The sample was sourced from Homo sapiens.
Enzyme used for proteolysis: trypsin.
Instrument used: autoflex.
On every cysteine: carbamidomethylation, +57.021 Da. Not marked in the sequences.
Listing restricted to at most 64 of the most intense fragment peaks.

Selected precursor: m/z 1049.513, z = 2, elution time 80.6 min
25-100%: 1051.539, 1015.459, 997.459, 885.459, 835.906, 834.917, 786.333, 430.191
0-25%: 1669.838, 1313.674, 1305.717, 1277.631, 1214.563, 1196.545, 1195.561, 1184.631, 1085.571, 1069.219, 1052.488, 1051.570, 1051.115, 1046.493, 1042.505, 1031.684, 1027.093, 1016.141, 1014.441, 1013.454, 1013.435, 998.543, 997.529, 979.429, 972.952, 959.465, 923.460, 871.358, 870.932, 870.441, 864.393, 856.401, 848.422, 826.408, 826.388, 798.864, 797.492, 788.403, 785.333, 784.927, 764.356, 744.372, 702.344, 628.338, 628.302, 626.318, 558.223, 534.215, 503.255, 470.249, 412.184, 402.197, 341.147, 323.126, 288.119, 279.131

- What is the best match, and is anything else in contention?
  AASEAPEEEVSLPWVHLAY 99%

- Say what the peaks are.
  288.119 (int(ASE)), 341.147 (b4-H2O), 402.197 (a5), 412.184 (b5-H2O), 430.191 (b5), 503.255 (y4), 785.333 (b8), 788.403 (y6), 834.917 (y14^2+), 870.441 (y15^2+), 885.459 (y7), 923.460 (b17^2+), 998.543 (y8), 1013.435 (b10), 1085.571 (y9), 1184.631 (y10), 1195.561 (b12-H2O), 1313.674 (y11)

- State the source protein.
  E3 ubiquitin-protein ligase RNF213 (RNF213, Q63HN8), residues 3800 to 3818.